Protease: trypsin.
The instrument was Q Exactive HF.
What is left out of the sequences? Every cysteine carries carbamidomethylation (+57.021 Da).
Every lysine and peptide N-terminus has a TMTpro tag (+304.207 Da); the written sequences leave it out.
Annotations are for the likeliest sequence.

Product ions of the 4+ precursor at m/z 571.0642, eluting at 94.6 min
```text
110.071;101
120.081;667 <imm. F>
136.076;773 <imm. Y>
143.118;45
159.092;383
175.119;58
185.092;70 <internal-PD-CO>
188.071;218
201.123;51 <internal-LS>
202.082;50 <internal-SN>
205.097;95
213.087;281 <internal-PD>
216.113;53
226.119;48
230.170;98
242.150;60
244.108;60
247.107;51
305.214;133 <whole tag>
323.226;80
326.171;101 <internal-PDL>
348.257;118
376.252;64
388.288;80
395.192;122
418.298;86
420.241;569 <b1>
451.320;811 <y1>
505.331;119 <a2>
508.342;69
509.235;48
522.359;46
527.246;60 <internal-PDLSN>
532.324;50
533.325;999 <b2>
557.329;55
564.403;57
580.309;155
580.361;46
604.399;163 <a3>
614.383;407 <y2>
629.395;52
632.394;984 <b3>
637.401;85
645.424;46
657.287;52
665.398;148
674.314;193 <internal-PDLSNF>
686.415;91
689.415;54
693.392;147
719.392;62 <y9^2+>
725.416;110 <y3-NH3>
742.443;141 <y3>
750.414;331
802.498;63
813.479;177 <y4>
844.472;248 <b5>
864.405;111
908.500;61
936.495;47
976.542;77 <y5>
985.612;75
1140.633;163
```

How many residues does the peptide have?
It contains 14 residues.

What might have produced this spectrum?
1. DLVPDLSNFYAQYK - 0.99

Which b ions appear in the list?
b1, b2, b3 and b5.

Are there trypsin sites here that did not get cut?
The peptide contains none.

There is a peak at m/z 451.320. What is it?
m/z 451.320 represents y1, namely the last residue (K), charge 1+.